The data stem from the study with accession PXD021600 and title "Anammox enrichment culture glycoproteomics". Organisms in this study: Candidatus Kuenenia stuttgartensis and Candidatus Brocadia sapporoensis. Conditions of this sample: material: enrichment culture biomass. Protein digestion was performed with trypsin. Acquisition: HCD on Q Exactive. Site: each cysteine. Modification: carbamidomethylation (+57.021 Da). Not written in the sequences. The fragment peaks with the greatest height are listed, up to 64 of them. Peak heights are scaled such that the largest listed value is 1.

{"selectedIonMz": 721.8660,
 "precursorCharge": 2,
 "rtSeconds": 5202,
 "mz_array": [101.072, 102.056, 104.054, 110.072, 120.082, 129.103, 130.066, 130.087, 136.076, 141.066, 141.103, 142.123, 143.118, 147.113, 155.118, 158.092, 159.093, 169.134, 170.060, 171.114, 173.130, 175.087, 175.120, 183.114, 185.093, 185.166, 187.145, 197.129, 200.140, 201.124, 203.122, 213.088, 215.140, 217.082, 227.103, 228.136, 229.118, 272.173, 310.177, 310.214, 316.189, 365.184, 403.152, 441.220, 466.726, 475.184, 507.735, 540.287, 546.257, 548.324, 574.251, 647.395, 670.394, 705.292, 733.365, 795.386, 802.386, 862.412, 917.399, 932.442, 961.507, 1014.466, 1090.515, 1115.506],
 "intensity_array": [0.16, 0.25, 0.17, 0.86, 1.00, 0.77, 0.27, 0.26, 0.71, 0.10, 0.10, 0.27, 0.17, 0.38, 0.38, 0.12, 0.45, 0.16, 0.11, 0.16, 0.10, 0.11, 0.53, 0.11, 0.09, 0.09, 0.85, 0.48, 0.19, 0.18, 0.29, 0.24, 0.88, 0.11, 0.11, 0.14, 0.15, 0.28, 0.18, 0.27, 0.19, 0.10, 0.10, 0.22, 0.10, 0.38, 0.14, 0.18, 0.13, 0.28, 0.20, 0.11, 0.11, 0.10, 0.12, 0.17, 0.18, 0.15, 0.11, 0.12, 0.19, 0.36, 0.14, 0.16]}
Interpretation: ITITPDFDVMYK (firm)
Modifications: none
Calculated mass: 1441.7163 Da
Bond coverage: 8 of 11
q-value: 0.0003
Peak identities: 120.082: imm. F, 215.140: b2, 187.145: a2, 129.103: y1-H2O, 136.076: imm. Y, 197.129: b2-H2O, 475.184: int(PDFD), 147.113: y1, 1014.466: y8, 310.214: b3-H2O, 130.087: y1-NH3, 213.088: int(PD), 441.220: y3, 574.251: int(PDFDV), 316.189: int(TIT), 802.386: y6, 310.177: y2, 540.287: y4, 104.054: imm. M, 1115.506: y9, 507.735: y8++, 705.292: int(PDFDVM), 185.093: int(PD-CO)